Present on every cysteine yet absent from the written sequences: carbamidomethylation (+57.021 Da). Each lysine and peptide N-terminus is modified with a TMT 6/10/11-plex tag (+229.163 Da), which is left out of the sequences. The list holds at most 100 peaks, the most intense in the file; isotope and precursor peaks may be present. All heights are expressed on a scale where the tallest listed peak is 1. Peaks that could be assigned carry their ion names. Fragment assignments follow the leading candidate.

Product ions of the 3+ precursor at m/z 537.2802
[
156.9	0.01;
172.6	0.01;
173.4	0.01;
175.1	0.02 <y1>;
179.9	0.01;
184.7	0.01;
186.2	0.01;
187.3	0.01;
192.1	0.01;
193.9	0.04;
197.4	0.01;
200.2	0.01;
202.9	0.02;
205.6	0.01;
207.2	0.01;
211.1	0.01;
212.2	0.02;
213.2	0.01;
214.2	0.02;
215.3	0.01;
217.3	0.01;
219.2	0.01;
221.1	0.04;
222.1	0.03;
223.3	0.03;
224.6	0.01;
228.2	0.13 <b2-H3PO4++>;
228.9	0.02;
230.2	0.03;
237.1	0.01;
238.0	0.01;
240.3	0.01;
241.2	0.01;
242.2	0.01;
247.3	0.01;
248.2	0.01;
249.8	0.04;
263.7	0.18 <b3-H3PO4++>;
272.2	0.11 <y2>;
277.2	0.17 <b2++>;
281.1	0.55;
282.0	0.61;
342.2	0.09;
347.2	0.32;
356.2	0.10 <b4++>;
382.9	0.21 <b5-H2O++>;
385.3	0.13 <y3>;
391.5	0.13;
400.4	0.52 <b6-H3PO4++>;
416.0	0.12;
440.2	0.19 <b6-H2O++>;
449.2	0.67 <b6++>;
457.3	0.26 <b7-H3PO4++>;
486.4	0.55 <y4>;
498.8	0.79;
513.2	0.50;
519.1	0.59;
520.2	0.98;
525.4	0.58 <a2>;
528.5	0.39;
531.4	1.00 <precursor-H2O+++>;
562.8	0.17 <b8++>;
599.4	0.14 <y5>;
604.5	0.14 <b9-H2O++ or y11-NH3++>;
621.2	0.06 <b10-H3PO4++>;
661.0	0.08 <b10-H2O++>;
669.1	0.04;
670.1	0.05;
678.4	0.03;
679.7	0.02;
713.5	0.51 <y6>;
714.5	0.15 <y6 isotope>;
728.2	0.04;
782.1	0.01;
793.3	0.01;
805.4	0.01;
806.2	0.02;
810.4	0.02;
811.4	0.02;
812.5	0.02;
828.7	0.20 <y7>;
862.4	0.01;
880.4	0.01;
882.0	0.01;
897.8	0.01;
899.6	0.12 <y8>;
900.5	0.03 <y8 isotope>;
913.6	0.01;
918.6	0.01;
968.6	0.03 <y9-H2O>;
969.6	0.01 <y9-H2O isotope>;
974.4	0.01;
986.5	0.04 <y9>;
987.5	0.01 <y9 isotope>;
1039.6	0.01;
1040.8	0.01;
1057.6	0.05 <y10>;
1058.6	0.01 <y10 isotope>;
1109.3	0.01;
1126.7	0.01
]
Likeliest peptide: RS(+79.97)ASADNLTLPR [99%]
Elemental formula: C61[13C]4H114N20[15N]O24P | Bonds covered: 10 of 11 | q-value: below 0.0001 | Precursor neutral mass: 1608.819 Da | Order taken from the database: R1-S2

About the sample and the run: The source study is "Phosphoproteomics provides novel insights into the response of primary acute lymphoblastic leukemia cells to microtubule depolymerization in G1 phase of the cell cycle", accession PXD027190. Sample origin: Homo sapiens. Conditions of this sample: strain: ALL-5 primary acute lymphoblastic leukemia cells; material: cells (G1 phase, elutriated); health: acute lymphoblastic leukemia; medium: Iscove's Modified Dulbecco's Medium with supplements; extract: phosphopeptide enriched (TiO2 and Fe-NTA). The digesting enzyme was trypsin. Which instrument? Orbitrap Fusion Lumos. The fragment scans are low resolution (about ±0.5 m/z).